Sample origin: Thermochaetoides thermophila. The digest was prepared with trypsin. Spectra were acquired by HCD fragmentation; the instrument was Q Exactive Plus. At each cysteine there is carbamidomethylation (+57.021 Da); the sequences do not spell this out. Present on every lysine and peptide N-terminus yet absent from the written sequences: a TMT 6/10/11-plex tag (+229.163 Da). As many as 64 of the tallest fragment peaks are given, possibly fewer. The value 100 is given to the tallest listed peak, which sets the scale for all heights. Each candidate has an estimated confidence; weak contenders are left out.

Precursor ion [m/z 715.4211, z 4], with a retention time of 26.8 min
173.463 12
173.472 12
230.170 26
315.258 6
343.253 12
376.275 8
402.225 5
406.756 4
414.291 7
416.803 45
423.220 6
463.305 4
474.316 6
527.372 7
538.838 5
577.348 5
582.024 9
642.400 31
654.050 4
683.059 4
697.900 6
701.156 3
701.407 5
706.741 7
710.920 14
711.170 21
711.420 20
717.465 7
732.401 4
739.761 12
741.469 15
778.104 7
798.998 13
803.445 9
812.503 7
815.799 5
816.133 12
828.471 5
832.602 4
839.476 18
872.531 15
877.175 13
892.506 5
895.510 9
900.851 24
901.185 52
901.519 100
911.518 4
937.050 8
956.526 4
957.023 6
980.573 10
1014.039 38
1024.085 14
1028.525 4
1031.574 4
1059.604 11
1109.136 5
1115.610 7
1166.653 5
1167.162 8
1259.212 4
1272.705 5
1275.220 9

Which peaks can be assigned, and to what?
376.275 y1; 832.602 y3; 416.803 y3²⁺; 474.316 y4²⁺; 538.838 y5²⁺; 717.465 y6²⁺; 798.998 y7²⁺; 872.531 y8²⁺; 582.024 y8³⁺; 937.050 y9²⁺; 980.573 y10²⁺; 654.050 y10³⁺; 1024.085 y11²⁺; 683.059 y11³⁺; 1059.604 y12²⁺; 706.741 y12³⁺; 1109.136 y13²⁺; 739.761 y13³⁺; 1166.653 y14²⁺; 778.104 y14³⁺; 815.799 y15³⁺; 839.476 y16³⁺; 343.253 b1; 414.291 b2; 527.372 b3; 642.400 b4; 741.469 b5; 812.503 b6; 1115.610 b9; 956.526 b13²⁺; 1014.039 b14²⁺; 828.471 b16³⁺; 315.258 a1; 710.920 prec-H2O⁴⁺; 711.170 prec-NH3⁴⁺; 230.170 tag ion; 711.420 prec-NH3⁴⁺ iso1; 816.133 y15³⁺ iso1; 957.023 b13²⁺ iso1; 1167.162 y14²⁺ iso1

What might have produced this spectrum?
IALDVASSEFYKEDVKK (99%)